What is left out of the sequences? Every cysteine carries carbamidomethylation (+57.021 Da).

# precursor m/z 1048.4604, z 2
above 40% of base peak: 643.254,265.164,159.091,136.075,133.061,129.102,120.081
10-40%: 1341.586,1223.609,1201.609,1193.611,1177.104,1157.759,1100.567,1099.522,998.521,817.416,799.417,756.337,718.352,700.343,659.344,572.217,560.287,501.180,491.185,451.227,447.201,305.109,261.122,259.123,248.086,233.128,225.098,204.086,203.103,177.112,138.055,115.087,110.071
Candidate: GTPYWLVANSWNTDWGDN
Chance of being right: 0.90
Modified residues: none | Chemical formula: C96H126N24O30 | Calculated monoisotopic mass: 2094.9072 Da | Precursor error: -0.4 ppm | Explained intensity: 35% | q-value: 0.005 | Precursor neutral mass: 2094.906 Da | Order not shown by the fragments: G1-L6, A8-D14
Fragment assignments:
| m/z | ion |
|---|---|
| 133.061 | y1 |
| 136.075 | immonium Y |
| 159.091 | immonium W |
| 248.086 | y2 |
| 305.109 | y3 |
| 447.201 | int(PYW) |
| 491.185 | y4 |
| 560.287 | int(PYWL) |
| 700.343 | b6-H2O |
| 718.352 | b6 |
| 799.417 | b7-H2O |
| 817.416 | b7 |

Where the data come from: Species sampled: Homo sapiens. Recorded for this sample: material: jejunum biopsy tissue; extract: peptides, guanidine HCl homogenate, acetonitrile precipitation, HLB solid phase extraction, reduced and alkylated. The peptides were measured without protease digestion. Mass spectrometer used: Q Exactive.